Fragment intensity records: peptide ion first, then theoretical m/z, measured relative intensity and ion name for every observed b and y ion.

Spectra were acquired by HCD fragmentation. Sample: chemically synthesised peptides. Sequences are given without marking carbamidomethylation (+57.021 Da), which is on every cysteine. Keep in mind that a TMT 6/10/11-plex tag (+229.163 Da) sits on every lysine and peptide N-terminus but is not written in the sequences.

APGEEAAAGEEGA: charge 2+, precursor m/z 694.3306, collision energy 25
276.119	23	y3
301.207	21	b1
405.162	10	y4
462.183	12	y5
533.220	18	y6
584.324	11	b4
713.367	25	b5
784.404	34	b6
855.441	100	b7
926.478	91	b8
983.500	26	b9
1112.542	49	b10

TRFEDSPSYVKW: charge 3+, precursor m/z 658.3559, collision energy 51
205.097	4	y1
244.163	32	b2²⁺
331.218	42	b1
382.219	30	b4²⁺
439.732	97	b5²⁺
483.248	10	b6²⁺
487.319	24	b2
531.775	8	b7²⁺
562.355	69	y2
575.291	14	b8²⁺
661.423	19	y3
763.430	28	b4
824.487	6	y4
878.457	100	b5
911.519	7	y5
965.489	12	b6
1149.574	11	b8

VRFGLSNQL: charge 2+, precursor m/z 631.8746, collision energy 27
132.102	1	y1
260.160	8	y2
329.239	8	b1
401.760	3	b5²⁺
445.276	3	b6²⁺
485.340	7	b2
502.298	15	b7²⁺
566.327	100	b8²⁺
574.320	2	y5
802.514	4	b5
889.546	4	b6
934.510	3	y8
1003.589	9	b7

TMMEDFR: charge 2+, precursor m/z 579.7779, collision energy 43
175.119	27	y1
322.187	100	y2
331.218	15	b1
437.214	3	y3
462.258	17	b2
593.299	10	b3
697.297	2	y5
722.341	8	b4
828.338	2	y6
837.368	19	b5